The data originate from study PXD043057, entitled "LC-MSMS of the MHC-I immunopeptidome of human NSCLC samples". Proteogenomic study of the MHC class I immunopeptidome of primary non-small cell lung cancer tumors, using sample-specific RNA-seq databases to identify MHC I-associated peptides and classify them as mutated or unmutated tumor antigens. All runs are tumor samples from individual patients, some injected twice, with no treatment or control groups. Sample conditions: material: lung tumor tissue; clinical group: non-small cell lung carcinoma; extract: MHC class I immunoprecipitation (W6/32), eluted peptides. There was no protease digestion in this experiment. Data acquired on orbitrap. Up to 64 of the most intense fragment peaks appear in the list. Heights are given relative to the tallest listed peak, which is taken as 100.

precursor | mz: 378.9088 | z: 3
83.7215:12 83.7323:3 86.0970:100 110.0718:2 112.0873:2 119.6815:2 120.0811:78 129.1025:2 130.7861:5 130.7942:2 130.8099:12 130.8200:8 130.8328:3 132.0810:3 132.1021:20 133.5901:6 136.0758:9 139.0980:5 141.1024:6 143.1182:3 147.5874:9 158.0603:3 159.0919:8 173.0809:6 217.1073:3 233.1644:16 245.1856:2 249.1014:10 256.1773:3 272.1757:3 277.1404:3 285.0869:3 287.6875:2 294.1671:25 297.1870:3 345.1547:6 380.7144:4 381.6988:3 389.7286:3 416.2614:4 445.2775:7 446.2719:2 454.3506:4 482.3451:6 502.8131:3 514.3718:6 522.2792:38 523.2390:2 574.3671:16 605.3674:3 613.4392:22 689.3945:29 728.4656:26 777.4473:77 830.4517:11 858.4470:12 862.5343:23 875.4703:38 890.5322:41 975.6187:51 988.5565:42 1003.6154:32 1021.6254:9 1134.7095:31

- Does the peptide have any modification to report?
  No reportable modification.

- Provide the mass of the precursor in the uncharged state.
  Using (m/z − 1.00728) × 3, the mass is 1133.705 Da.

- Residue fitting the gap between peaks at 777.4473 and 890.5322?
  Gap: 113.0849 | Match: leucine or isoleucine (L/I) | Residue mass: 113.0841

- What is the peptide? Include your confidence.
  RHLDVRILL (confident, 99%)

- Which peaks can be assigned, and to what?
  132.1021 y(1); 245.1856 y(2); 514.3718 y(4); 613.4392 y(5); 728.4656 y(6); 294.1671 b(2); 147.5874 b(2) 2+; 522.2792 b(4); 777.4473 b(6); 890.5322 b(7); 1003.6154 b(8); 277.1404 b(2)-NH3; 380.7144 b(6)-NH3 2+; 862.5343 a(7); 975.6187 a(8); 1134.7095 precursor; 256.1773 int(VR); 482.3451 int(VRIL); 86.0970 immonium L/I; 110.0718 immonium H; 112.0873 immonium R-NH3

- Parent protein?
  Bifunctional coenzyme A synthase (COASY, Q13057), residues 79 to 87.